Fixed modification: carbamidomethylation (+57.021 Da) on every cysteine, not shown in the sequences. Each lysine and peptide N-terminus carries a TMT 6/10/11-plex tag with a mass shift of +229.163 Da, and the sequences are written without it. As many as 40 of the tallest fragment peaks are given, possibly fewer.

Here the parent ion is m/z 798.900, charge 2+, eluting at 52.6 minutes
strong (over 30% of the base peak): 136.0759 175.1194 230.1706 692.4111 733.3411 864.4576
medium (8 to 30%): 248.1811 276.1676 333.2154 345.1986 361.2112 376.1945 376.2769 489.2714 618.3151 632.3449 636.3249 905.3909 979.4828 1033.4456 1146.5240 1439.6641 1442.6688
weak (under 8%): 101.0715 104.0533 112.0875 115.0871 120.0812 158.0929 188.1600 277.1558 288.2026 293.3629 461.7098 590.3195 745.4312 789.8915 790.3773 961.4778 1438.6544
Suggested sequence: MQEN(deam)GDQLYLR (confident, 99%)
Modified residues: deamidation on N4
Monoisotopic mass: 1595.7816 Da
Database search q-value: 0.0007
From protein: Complement C4B (Chido/Rodgers blood group) (LOC100704190, I3J3Z7)
Residues: 318-328
Protein's organism: Oreochromis niloticus
Precursor neutral mass: 1595.785 Da
Assignments: 175.1194 y_1 | 288.2026 y_2 | 692.4111 y_5 | 864.4576 y_7 | 979.4828 y_8 | 361.2112 b_1 | 489.2714 b_2 | 618.3151 b_3 | 733.3411 b_4 | 905.3909 b_6 | 1033.4456 b_7 | 1146.5240 b_8 | 158.0929 y_1-17 | 961.4778 y_8-18 | 333.2154 a_1 | 590.3195 a_3 | 789.8915 prec-18^2+ | 790.3773 prec-17^2+ | 277.1558 internal-LY | 101.0715 immonium Q | 104.0533 immonium M | 112.0875 immonium R-17 | 136.0759 immonium Y | 230.1706 intact tag

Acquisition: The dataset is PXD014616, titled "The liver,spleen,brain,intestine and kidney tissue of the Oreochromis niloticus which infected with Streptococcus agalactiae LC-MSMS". Biological source: Oreochromis niloticus niloticus. The sample: fraction: 5. The protease here was trypsin. These are HCD spectra acquired on Q Exactive.